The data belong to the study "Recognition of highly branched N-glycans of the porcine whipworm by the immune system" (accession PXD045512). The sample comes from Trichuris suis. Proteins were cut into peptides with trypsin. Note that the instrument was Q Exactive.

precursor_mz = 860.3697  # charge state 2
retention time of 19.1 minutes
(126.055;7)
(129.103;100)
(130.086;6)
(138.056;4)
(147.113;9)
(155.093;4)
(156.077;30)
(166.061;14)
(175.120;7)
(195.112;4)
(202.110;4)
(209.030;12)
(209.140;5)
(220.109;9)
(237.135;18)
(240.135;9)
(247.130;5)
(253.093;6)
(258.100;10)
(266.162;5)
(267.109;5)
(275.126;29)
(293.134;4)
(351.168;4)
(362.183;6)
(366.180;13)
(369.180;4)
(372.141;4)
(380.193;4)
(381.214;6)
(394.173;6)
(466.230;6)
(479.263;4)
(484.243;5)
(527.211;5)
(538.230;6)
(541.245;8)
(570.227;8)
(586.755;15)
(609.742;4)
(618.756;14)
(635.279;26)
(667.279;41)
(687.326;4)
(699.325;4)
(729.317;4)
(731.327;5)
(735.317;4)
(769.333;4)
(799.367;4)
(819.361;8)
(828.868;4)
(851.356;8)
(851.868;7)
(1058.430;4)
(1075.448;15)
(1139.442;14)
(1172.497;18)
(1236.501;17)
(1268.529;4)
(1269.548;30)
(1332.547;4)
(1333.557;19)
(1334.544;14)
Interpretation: EEKPPPM[+15.9949]C[+57.0215]GHC[+57.0215]SFK - good
Modified residues: oxidation on M7, carbamidomethylation on C8 and carbamidomethylation on C11 | Matched intensity: 58% | Specificity: one end was not made by the enzyme
Fragment annotation: {"147.113": "y1", "381.214": "y3", "541.245": "y4", "735.317": "y6", "1139.442": "y9", "570.227": "y9^2", "1236.501": "y10", "618.756": "y10^2", "1333.557": "y11", "667.279": "y11^2", "731.327": "y12^2", "484.243": "b4", "129.103": "y1-H2O", "130.086": "y1-NH3", "1075.448": "y9-CH4SO", "538.230": "y9-CH4SO^2", "1172.497": "y10-CH4SO", "586.755": "y10-CH4SO^2", "609.742": "y10-H2O^2", "1269.548": "y11-CH4SO", "635.279": "y11-CH4SO^2", "699.325": "y12-CH4SO^2", "369.180": "b3-H2O", "466.230": "b4-H2O", "851.356": "prec-H2O^2", "851.868": "prec-NH3^2"}